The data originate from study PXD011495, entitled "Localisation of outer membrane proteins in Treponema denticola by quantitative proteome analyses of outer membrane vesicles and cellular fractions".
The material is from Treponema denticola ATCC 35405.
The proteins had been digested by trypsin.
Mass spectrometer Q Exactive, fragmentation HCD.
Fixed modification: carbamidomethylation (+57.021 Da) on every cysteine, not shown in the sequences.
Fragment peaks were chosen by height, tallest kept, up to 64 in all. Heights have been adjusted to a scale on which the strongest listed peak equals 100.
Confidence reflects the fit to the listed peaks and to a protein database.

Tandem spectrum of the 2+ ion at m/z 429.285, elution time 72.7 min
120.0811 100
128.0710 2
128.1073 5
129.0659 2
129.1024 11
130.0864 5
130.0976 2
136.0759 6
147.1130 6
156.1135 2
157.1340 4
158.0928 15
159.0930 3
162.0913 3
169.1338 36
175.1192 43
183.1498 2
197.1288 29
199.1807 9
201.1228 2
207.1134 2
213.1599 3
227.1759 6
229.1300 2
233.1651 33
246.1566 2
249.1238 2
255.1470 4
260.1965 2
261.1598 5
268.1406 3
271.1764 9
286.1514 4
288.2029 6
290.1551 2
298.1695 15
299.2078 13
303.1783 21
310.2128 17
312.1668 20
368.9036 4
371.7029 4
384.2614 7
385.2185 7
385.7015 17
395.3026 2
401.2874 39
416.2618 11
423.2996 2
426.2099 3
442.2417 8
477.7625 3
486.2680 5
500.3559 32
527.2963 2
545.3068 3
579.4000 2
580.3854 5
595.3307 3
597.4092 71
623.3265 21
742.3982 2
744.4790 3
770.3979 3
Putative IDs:
- IFPVLIR [confident, 99%]
Mods: none; Molecular formula: C43H72N10O8; Share of listed intensity explained: 68%; Backbone bonds with an ion: 6 of 6; Protein: Conserved domain protein (TDE_0121, Q73RG7); Neutral mass: 856.555 Da
Fragment ions: F immonium = 120.0811 | y1-NH3 = 158.0928 | PV-CO internal = 169.1338 | y1 = 175.1192 | PV internal = 197.1288 | LI-CO internal = 199.1807 | VL internal = 213.1599 | LI internal = 227.1759 | a2 = 233.1651 | b2 = 261.1598 | y2-NH3 = 271.1764 | y2 = 288.2029 | y5++ = 299.2078 | PVL internal = 310.2128 | y3-NH3 = 384.2614 | y3 = 401.2874 | PVLI internal = 423.2996 | y4 = 500.3559 | y5-NH3 = 580.3854 | y5 = 597.4092 | y6 = 744.4790
Another precursor seems to contribute: RLDTHFLALTELGAR [z=4] - y2 = 246.1566 | y3 = 303.1783 | b3 = 385.2185 | y4 = 416.2618 | b4 = 486.2680 | y5 = 545.3068 | b5 = 623.3265 | b6 = 770.3979